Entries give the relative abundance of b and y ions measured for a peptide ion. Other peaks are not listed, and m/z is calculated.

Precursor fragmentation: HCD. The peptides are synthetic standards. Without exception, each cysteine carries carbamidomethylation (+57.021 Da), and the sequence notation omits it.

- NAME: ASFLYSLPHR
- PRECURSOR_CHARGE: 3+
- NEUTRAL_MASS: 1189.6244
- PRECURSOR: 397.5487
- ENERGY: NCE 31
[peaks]
156.593 (2) y2^2+
159.076 (37) b2
175.119 (26) y1
205.119 (12) y3^2+
261.661 (6) y4^2+
305.177 (2) y5^2+
306.145 (4) b3
312.178 (6) y2
386.709 (15) y6^2+
409.231 (100) y3
419.229 (4) b4
443.251 (2) y7^2+
516.785 (7) y8^2+
522.315 (25) y4
560.301 (4) y9^2+
582.292 (1) b5
609.347 (86) y5
772.410 (69) y6
782.408 (1) b7
885.494 (17) y7

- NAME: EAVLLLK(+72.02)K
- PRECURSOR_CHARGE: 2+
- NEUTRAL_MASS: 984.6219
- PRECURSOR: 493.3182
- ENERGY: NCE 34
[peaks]
147.113 (20) y1
201.087 (57) b2
300.155 (17) b3
347.229 (93) y2
413.239 (3) b4
460.313 (82) y3
573.397 (100) y4
686.481 (70) y5
785.549 (20) y6
856.587 (3) y7

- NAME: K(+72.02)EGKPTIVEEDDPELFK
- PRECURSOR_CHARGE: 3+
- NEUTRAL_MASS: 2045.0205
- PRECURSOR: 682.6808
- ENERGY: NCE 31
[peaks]
147.113 (24) y1
258.145 (2) b4^2+
294.181 (33) y2
317.184 (5) y5^2+
330.166 (35) b2
357.195 (11) b6^2+
374.697 (1) y6^2+
387.187 (6) b3
407.265 (18) y3
413.737 (19) b7^2+
432.211 (1) y7^2+
463.271 (10) b8^2+
496.732 (1) y8^2+
515.282 (11) b4
527.793 (8) b9^2+
536.308 (5) y4
561.253 (1) y9^2+
592.314 (2) b10^2+
610.788 (1) y10^2+
612.335 (1) b5
633.361 (100) y5
649.827 (1) b11^2+
707.341 (3) b12^2+
713.383 (23) b6
748.388 (13) y6
755.867 (1) b13^2+
766.380 (2) y13^2+
820.388 (1) b14^2+
826.467 (63) b7
858.938 (5) y15^2+
863.415 (26) y7
923.459 (3) y16^2+
925.535 (17) b8
992.457 (40) y8
1054.578 (5) b9
1121.500 (52) y9
1183.620 (1) b10
1220.568 (19) y10
1298.647 (1) b11
1333.652 (3) y11
1413.674 (1) b12
1434.700 (1) y12
1531.753 (2) y13
1639.770 (1) b14

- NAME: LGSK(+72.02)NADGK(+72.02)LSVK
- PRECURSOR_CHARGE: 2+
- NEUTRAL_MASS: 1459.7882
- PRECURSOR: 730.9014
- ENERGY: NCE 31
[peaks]
147.113 (33) y1
171.113 (23) b2
246.181 (19) y2
258.145 (12) b3
333.213 (55) y3
408.198 (1) b8^2+
446.297 (30) y4
458.261 (12) b4
502.275 (1) y9^2+
572.304 (3) b5
602.333 (15) y10^2+
608.314 (7) b11^2+
643.341 (7) b6
645.849 (3) y11^2+
646.413 (7) y5
657.849 (1) b12^2+
674.359 (2) y12^2+
703.435 (50) y6
758.368 (7) b7
815.389 (2) b8
818.462 (68) y7
889.499 (53) y8
1003.542 (100) y9
1015.505 (5) b9
1128.589 (2) b10
1203.658 (11) y10
1215.622 (1) b11
1290.690 (6) y11
1347.711 (11) y12

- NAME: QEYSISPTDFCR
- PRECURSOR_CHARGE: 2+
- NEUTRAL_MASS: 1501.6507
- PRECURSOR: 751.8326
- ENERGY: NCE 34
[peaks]
175.119 (41) y1
258.108 (23) b2
398.176 (4) y6^2+
421.172 (13) b3
482.218 (26) y3
698.293 (5) y5
795.345 (70) y6
882.377 (100) y7
995.461 (24) y8
1082.494 (41) y9
1245.557 (32) y10
1374.599 (5) y11